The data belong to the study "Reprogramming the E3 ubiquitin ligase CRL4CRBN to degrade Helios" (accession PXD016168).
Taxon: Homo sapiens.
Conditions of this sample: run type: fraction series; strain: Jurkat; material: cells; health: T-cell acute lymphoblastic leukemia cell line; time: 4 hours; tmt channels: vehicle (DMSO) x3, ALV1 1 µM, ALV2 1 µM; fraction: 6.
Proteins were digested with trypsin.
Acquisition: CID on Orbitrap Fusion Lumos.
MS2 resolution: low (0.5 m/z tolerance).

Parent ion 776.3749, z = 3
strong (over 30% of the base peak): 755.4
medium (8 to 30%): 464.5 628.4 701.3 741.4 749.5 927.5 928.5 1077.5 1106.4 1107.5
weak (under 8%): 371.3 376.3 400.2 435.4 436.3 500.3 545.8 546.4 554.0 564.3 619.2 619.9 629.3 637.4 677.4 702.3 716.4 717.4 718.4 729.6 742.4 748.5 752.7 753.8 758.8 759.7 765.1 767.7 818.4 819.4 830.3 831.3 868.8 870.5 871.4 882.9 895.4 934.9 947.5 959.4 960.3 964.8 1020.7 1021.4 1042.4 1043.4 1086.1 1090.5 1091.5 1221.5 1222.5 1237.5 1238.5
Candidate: [TMT6plex]-AVPMIEGYMFEEHEM[Oxidation]IR
P(correct): 99%
PTMs: a TMT 6/10/11-plex tag on the N-terminus and oxidation on M15
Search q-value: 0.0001
Protein: Protein unc-45 homolog A (UNC45A, Q9H3U1)
Location: 776-792
Measured neutral mass: 2326.103 Da
Stretches of unproven order: A1-V2, P3-M4, E12-H13, E14-I16
Assignments:
y4: 564.3
y6: 830.3
y7: 959.4
y8: 1106.4
y9: 1237.5
y9++: 619.2
b2: 400.2
b4: 628.4
b5: 741.4
b6: 870.5
b7: 927.5
b7++: 464.5
b8: 1090.5
b9: 1221.5
b11++: 749.5
b16++: 1077.5
y5 or y10++: 701.3
b4 isotope: 629.3
b5 isotope: 742.4
b7 isotope: 928.5
y7 isotope: 960.3
b8 isotope: 1091.5
y9 isotope: 1238.5